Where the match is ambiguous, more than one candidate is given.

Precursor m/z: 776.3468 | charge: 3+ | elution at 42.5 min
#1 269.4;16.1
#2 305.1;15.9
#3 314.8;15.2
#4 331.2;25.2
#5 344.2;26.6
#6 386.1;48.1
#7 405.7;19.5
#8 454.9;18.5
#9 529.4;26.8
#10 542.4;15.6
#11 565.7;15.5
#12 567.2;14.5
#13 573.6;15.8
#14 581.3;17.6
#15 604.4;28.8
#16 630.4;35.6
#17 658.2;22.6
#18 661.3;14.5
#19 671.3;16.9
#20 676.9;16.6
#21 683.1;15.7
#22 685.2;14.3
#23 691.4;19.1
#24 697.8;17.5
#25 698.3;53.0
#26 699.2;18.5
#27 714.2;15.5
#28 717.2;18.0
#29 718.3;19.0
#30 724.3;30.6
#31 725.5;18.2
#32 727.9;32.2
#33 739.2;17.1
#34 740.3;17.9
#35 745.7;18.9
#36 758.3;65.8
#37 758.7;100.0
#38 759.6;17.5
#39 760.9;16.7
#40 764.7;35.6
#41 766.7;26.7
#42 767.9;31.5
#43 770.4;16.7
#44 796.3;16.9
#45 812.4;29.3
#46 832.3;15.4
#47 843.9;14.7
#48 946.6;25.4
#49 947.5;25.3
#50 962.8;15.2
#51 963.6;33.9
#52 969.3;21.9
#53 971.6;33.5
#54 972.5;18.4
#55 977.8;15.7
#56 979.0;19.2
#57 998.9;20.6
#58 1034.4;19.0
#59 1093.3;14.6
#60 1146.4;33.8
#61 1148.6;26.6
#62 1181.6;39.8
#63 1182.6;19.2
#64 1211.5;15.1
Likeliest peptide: EGGAAPSQAPEGEISNGGGGGESSPK
Match confidence: high
Formula: C93H147N29O41 | Calculated mass: 2326.0309 Da | Precursor mass error: -5.3 ppm | Cleavages seen: 9 of 25 | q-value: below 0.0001 | Protein match: Eukaryotic translation initiation factor 3 30 kDa subunit (AB1Y20_009225, A0AB34K3L3) | Location: 171-196 | Protein's organism: Prymnesium parvum | Order taken from the database: E1-A5, P6-Q8, A9-E13, I14-S15, G21-S23, S24-K26
Marked peaks:
b8: 698.3
b5: 386.1
b13: 1181.6
y13: 1146.4
y21^2: 971.6
b17-H2O^2: 767.9
y6: 604.4
y5-H2O: 529.4
y11 or b22-H2O^2: 946.6
y3: 331.2
b23^2: 998.9
b13 iso1: 1182.6
b15^2: 691.4
y8: 718.3
b8 iso1: 699.2
y10: 832.3
y7: 661.3

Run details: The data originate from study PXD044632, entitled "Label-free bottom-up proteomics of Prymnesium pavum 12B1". Biological source: Prymnesium parvum. Sample conditions: strain: 12B1; material: lyophilized cell pellet; extract: tryptic peptides (urea/SDS lysate). Proteins were subjected to digestion with trypsin. The instrument was Orbitrap Fusion, and the fragmentation method was CID. The fragment scans are low resolution (about ±0.5 m/z).